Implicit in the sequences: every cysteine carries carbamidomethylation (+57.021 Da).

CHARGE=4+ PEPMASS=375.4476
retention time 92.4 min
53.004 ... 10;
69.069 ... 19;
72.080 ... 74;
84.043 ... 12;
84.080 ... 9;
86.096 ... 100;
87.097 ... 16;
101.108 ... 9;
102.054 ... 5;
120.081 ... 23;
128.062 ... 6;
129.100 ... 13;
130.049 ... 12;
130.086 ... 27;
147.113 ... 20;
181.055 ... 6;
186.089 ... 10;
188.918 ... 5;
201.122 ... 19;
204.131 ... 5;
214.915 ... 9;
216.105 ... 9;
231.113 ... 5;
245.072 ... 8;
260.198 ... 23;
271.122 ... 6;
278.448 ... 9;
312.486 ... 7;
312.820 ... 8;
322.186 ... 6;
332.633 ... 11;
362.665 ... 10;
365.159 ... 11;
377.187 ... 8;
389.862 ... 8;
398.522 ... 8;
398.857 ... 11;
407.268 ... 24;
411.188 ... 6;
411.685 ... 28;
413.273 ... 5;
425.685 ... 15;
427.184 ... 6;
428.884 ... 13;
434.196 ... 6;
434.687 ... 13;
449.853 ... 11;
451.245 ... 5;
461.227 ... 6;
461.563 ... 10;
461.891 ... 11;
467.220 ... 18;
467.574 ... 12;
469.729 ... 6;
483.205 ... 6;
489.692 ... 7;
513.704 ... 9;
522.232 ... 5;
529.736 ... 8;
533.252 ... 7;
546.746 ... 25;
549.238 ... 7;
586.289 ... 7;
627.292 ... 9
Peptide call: VDLLNQEIEFLK + a calcium ion in place of two protons (+37.947 Da) (site open) [about even, 40%]; something unlisted [about even, 60%]
Precursor neutral mass: 1497.761 Da
Marked peaks:
72.080 → imm(V)
84.043 → imm(E-18)
84.080 → imm(K-17)
86.096 → imm(L/I)
101.108 → imm(K)
102.054 → imm(E)
120.081 → imm(F)
130.086 → y1-17
147.113 → y1
260.198 → y2
407.268 → y3
586.289 → y9(2+)

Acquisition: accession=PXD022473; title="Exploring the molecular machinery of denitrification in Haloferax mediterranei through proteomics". Sample from Haloferax mediterranei ATCC 33500. Sample details: strain: R-4 (ATCC 33500); material: membrane fraction (detergent micelles); genotype: wild type; treatment: anaerobic with 50 mM nitrate (denitrifying); time: 6 days anaerobic incubation; medium: 20% salt water with 0.5% yeast extract; extract: Triton X-100 solubilised membrane proteins; method: reversed-phase peptide LC, positive ESI QTOF, Auto MS/MS. The peptides result from digestion with trypsin. How were the ions fragmented? By CID.